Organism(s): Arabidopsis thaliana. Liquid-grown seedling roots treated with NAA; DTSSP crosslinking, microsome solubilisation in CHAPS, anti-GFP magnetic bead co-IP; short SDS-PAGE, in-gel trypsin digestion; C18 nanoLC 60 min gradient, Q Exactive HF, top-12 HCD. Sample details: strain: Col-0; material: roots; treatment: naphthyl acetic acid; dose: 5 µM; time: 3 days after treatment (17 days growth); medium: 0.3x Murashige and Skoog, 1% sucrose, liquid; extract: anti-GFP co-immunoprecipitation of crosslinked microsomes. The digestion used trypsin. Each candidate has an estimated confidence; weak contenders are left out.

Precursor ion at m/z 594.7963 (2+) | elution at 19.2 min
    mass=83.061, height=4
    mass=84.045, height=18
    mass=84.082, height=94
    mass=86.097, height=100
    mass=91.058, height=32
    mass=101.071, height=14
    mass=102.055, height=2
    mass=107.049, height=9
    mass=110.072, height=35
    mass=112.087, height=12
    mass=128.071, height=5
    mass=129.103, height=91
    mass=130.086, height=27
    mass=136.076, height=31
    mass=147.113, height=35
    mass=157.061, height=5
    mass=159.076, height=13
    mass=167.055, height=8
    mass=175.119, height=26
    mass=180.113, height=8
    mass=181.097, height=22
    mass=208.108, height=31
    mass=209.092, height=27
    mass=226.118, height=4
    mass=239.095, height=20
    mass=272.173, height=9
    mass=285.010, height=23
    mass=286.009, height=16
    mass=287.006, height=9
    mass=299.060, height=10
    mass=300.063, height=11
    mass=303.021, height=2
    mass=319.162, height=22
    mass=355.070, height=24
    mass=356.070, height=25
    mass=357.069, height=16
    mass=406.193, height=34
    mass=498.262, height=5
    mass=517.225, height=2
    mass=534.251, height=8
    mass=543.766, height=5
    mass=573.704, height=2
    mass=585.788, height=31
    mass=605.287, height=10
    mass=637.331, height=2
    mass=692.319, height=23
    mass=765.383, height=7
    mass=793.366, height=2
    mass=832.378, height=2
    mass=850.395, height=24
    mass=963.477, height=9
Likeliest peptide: QPIGTSAQSD(+57.02)K (0.90)
PTMs: carbamidomethylation on D10 | Intensity explained: 63% | Bond coverage: 9 of 10 | Neutral mass: 1187.578 Da | Order not fixed by the main ion series: Q1-P2
Fragment annotation: immonium L/I 86.10; immonium K-17 84.08; y1-18 129.10; y1 147.11; y3 406.19; b2-18 208.11; p-18^2 585.79; b2-17 209.09; y1-17 130.09; y8 850.40; y6 692.32; y2 319.16; immonium Q-17 84.05; a1 101.07; internal GT 159.08; y5 605.29; y9 963.48; y4 534.25; b8-18 765.38; b2 226.12; y7 793.37; b7-18 637.33; y4-17 517.23; y8-18 832.38